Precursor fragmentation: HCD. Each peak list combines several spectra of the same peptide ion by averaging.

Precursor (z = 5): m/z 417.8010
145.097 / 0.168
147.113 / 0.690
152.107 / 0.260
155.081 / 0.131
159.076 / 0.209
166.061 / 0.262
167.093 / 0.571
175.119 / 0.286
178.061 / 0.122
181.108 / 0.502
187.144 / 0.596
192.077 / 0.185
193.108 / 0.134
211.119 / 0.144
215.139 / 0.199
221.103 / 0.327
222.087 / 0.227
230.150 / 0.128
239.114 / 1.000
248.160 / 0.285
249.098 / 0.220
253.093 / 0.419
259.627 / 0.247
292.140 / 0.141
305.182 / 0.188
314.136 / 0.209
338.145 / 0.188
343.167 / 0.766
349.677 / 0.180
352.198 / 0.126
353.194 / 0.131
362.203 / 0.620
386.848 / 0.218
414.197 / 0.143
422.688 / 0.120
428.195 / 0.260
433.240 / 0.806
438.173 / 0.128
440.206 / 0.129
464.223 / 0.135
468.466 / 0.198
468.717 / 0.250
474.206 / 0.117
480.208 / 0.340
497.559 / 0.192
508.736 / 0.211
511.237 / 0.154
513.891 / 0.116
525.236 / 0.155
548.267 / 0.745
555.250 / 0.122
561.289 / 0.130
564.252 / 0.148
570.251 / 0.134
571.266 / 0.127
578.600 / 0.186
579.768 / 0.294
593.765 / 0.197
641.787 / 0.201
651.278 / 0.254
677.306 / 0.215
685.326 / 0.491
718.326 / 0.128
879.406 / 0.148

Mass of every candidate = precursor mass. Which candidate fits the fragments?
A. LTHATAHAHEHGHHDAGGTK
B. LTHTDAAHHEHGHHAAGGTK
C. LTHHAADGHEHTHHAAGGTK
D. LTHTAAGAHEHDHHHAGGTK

Final answer: A, LTHATAHAHEHGHHDAGGTK. How many b and y ions match? 18 for A, 8 for B, 12 for C and 10 for D.

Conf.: 99%
Fragment ions: y1 147.113, y2 248.160, y3 305.182, y4 362.203, y5 433.240, y6 548.267, y7 685.326, y7²⁺ 343.167, y9 879.406, y9²⁺ 440.206, y10²⁺ 508.736, y12²⁺ 641.787, y12³⁺ 428.195, y13²⁺ 677.306, y14³⁺ 497.559, y17³⁺ 578.600, b2 215.139, b3 352.198, y2-H2O 230.150, y11-H2O²⁺ 564.252, a2 187.144, prec-H2O⁵⁺ 414.197, int. GT 159.076, int. TH-CO 211.119, int. TH-H2O 221.103, int. TH 239.114, int. HD 253.093, int. AHE 338.145